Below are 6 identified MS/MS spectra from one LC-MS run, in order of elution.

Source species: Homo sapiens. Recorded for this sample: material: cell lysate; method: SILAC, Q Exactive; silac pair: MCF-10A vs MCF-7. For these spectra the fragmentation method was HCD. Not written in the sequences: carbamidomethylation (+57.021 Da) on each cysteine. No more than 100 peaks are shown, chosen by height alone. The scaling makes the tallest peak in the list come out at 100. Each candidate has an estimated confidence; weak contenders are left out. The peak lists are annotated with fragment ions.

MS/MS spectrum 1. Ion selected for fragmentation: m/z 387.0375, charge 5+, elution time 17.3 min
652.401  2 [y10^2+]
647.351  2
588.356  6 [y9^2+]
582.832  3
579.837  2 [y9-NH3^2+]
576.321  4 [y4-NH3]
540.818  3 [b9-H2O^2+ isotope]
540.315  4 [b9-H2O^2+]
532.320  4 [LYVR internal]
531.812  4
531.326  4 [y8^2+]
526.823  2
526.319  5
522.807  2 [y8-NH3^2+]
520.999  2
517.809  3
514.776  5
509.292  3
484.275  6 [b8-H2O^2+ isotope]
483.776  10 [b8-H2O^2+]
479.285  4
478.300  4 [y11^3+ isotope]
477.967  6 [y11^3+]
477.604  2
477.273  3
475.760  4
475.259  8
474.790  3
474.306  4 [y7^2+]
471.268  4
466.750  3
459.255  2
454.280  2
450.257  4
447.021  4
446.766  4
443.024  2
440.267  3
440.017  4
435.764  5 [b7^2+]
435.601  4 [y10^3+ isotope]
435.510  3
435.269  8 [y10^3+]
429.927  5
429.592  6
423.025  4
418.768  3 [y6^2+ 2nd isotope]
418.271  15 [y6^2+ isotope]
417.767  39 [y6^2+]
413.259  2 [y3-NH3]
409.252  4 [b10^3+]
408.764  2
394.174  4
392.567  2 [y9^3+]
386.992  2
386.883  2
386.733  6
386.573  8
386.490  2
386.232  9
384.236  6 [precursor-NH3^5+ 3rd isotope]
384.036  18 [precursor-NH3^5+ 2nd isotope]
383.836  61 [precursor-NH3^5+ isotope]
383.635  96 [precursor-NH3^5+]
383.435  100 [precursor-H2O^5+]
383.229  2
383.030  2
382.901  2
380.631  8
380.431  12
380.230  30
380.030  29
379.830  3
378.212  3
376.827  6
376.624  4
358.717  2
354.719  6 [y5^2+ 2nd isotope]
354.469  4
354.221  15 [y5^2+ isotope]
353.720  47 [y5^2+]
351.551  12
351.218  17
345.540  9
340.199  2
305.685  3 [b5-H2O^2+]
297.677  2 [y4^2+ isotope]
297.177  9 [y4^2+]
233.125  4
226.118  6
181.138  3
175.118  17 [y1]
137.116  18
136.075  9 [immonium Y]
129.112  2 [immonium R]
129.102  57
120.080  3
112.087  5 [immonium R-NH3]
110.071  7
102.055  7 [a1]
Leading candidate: ENKKKKNNIKLYVRR (99%)

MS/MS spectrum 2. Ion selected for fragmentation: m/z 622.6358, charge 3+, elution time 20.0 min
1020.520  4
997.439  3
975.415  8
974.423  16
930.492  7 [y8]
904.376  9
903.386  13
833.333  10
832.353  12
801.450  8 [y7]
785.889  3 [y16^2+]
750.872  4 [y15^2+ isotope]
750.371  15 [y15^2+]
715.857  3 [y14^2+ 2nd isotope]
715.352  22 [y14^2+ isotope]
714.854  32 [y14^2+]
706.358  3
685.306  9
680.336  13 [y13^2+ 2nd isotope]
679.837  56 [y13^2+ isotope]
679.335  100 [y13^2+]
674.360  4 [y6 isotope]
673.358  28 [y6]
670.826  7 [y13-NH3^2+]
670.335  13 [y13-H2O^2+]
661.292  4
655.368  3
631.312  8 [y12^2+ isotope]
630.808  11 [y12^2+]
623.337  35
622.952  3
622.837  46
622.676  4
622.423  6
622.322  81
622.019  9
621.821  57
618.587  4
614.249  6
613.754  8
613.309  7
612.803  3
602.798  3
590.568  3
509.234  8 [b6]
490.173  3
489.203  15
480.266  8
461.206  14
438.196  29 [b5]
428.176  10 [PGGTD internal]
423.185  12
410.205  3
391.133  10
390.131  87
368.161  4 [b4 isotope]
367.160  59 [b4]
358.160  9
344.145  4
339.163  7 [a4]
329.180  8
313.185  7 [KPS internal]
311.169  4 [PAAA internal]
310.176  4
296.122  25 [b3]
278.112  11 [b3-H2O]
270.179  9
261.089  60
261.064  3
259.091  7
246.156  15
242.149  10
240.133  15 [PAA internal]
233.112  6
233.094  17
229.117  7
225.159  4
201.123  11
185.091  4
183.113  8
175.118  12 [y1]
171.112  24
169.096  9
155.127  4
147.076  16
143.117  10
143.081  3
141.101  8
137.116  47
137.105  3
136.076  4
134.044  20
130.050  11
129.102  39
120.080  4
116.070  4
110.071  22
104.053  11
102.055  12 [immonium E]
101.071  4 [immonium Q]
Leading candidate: (-17.03)-QSPAAAPGGTDEKPSGKER (99%)
Species: Homo sapiens

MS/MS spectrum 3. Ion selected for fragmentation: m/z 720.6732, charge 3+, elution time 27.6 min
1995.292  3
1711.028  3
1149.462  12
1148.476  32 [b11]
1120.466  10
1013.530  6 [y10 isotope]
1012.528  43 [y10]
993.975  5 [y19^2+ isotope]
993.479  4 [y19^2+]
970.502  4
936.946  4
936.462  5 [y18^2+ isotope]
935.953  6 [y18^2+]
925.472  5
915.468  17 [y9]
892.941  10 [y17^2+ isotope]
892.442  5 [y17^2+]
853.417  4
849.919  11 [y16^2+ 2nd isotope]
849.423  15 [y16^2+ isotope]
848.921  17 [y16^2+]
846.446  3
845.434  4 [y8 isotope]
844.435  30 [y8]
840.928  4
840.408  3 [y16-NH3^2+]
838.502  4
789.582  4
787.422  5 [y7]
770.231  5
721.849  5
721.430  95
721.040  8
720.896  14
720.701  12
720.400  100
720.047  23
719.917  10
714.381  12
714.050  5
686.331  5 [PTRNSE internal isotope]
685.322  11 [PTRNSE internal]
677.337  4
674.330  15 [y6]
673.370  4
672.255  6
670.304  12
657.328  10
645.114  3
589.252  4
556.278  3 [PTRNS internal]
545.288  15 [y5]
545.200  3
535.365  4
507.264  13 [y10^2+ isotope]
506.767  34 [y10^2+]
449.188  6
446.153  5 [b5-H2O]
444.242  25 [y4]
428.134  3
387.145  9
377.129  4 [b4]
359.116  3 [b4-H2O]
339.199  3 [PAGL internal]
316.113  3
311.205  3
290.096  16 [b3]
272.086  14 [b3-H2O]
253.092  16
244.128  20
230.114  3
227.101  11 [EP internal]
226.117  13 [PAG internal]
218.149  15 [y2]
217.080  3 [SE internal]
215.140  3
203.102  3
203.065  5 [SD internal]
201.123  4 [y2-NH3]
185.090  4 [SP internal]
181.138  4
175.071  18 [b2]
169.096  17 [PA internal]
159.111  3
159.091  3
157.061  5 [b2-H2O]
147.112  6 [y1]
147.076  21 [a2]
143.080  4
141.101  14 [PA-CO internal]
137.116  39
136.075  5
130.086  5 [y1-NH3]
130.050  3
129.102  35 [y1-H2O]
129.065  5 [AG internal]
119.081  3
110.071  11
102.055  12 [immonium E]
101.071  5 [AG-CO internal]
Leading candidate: SSDSSPTRNSEPAGLETPEAK (99%)
Species: Homo sapiens

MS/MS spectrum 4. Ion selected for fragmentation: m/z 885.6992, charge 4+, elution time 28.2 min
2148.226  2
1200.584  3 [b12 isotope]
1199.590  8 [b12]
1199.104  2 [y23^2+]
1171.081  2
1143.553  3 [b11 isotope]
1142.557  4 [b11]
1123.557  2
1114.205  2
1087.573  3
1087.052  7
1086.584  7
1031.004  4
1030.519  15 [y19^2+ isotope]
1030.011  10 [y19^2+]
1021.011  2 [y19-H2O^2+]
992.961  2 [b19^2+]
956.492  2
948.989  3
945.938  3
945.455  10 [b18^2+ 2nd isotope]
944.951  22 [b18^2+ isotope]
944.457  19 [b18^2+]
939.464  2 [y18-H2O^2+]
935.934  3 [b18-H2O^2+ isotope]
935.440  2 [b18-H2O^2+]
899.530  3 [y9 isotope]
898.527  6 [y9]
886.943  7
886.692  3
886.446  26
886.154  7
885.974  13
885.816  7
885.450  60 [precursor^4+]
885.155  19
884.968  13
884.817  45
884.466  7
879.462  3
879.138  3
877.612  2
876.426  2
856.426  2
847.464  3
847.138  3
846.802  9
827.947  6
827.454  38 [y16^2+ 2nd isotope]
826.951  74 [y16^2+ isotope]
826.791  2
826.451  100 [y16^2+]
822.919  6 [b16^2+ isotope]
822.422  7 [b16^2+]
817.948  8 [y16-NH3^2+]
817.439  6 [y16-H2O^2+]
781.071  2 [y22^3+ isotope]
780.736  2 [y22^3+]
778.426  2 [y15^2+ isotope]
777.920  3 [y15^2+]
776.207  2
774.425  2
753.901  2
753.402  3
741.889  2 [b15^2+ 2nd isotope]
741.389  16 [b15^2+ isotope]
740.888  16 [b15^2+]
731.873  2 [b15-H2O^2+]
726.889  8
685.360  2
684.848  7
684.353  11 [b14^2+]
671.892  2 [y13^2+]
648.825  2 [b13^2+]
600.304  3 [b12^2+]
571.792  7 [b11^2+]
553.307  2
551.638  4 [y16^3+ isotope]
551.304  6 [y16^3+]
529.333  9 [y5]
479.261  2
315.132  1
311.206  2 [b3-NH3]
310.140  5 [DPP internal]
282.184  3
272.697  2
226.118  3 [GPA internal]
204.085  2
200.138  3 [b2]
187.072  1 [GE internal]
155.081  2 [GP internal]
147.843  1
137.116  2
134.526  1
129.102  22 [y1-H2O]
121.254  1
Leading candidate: AKKNDKEAAGEGPALYEDPPDQKTSPSGKPATLK at M+1 (90%)
Species: Homo sapiens

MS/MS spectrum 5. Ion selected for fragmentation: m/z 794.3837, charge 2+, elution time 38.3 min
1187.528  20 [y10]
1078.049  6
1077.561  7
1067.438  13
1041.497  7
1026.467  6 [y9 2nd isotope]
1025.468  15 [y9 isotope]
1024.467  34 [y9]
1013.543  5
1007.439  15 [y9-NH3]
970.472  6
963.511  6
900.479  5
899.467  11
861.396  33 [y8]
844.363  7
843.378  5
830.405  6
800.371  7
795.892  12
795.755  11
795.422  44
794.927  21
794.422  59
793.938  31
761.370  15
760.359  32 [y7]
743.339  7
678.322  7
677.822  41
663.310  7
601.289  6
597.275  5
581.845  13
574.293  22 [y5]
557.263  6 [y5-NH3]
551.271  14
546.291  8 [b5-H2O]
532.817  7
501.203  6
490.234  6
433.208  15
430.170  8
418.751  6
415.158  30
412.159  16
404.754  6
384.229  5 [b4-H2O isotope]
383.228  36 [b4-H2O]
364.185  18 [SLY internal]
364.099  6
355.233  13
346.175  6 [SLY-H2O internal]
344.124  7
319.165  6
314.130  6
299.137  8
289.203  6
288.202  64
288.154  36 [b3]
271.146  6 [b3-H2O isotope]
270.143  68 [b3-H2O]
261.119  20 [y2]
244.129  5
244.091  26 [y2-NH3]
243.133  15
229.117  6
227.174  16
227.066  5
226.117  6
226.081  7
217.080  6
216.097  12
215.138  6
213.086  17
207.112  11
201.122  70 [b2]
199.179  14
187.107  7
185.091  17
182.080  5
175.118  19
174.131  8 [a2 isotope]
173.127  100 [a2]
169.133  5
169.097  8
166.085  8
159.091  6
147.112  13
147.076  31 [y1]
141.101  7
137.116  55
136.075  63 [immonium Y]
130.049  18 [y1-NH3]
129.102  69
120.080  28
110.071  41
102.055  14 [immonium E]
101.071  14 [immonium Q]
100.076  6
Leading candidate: SISLYYTGEKGQNQ (99%)
Species: Homo sapiens

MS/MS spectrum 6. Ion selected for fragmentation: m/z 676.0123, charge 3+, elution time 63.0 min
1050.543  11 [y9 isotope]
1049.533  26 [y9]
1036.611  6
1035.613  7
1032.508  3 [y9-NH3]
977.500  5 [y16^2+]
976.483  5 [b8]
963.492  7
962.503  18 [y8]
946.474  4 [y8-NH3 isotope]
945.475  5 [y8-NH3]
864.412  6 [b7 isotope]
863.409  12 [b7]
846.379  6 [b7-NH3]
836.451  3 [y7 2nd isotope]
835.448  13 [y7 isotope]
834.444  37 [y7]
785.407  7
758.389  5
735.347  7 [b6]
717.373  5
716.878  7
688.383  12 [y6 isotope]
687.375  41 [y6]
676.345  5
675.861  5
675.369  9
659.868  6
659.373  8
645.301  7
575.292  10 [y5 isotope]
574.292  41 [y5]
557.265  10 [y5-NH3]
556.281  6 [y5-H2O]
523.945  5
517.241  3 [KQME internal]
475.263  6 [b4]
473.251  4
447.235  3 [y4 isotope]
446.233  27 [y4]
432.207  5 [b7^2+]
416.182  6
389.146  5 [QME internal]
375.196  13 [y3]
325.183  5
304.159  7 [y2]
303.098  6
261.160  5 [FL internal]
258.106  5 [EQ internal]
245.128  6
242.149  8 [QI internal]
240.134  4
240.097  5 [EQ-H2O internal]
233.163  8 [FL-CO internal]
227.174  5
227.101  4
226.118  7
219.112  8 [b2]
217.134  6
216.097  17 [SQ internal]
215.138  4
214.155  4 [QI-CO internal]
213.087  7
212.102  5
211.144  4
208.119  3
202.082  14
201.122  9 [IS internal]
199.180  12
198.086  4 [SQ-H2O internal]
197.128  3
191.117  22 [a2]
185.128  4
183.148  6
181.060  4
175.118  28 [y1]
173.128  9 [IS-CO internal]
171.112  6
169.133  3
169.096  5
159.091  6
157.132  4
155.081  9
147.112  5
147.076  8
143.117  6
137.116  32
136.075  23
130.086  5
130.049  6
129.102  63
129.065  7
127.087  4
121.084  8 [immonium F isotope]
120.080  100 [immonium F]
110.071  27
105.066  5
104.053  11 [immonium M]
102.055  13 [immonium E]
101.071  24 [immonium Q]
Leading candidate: AFKQMEQISQFLQAAER at M+1 (90%)
Species: Homo sapiens